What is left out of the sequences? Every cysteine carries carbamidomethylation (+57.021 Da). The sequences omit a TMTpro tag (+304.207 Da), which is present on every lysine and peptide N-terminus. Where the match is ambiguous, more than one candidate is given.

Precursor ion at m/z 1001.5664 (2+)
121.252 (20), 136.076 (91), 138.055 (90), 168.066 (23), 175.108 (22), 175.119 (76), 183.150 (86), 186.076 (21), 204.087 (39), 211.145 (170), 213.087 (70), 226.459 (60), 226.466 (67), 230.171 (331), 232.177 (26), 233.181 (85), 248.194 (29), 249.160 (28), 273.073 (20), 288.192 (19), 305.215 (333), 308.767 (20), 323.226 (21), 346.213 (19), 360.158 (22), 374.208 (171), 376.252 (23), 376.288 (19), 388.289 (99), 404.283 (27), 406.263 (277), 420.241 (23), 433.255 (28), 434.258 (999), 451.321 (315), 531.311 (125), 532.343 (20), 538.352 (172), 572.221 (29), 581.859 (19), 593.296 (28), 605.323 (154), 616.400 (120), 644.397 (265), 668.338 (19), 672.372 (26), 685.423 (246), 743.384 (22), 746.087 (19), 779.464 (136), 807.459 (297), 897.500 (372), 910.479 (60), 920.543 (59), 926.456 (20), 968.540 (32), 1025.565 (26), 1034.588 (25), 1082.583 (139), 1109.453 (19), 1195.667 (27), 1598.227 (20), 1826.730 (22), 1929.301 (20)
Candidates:
1. EPLYIGGAPDFSK (prob. 99%)
PTMs: only the fixed ones
Chemical formula: C81[13C]14H146N16[15N]4O26
Monoisotopic mass: 2001.1068 Da
Mass error: +5.7 ppm
Share of listed intensity explained: 73%
Bonds covered: 11 of 12
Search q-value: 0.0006
Taxon: Rattus norvegicus
Residues whose order the peaks leave open: P9-D10
Labelled peaks:
- y1, 451.321
- y2, 538.352
- y3, 685.423
- y5, 897.500
- y6, 968.540
- y7, 1025.565
- y8, 1082.583
- y9, 1195.667
- b1, 434.258
- b2, 531.311
- b3, 644.397
- b4, 807.459
- b5, 920.543
- b7, 1034.588
- a1, 406.263
- a3, 616.400
- a4, 779.464
- internal-PL-CO, 183.150
- internal-PL, 211.145
- internal-PD, 213.087
- internal-PDF, 360.158
- internal-PLY, 374.208
- imm(Y), 136.076
- cleaved tag, 305.215

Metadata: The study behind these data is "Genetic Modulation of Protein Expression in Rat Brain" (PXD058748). The biological material was derived from Rattus norvegicus. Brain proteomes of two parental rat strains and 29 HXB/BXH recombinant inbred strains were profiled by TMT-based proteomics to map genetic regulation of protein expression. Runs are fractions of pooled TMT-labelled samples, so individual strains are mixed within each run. Recorded for this sample: material: whole brain. Digestion protease: trypsin. Instrument: Orbitrap Fusion (fragmentation by HCD).